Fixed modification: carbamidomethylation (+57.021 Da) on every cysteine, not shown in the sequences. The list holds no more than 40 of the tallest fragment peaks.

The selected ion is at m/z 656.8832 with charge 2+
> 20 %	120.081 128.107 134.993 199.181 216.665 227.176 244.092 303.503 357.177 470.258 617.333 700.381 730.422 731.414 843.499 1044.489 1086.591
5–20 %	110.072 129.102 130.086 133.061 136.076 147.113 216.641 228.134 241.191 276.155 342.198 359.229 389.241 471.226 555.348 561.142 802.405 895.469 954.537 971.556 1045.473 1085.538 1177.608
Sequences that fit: {"LLDQILPMLEK": 0.99}
Share of listed intensity explained: 60% | Bond coverage: 8 of 10 | Neutral mass: 1311.752 Da | Stretches of unproven order: P7-M8
Annotated peaks: {"129.102": "y1-H2O", "130.086": "y1-NH3", "147.113": "y1", "199.181": "a2", "227.176": "b2", "244.092": "internal DQ", "276.155": "y2", "342.198": "b3", "357.177": "internal LDQ", "389.241": "y3", "470.258": "b4", "471.226": "internal PMLE", "617.333": "y5", "730.422": "y6", "843.499": "y7", "954.537": "y8-NH3", "971.556": "y8", "1086.591": "y9"}

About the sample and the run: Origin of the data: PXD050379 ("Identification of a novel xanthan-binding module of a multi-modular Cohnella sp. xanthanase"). The sample material stems from Cohnella sp. Enzyme: trypsin. Fragmentation was carried out by HCD, with Q Exactive HF as the instrument.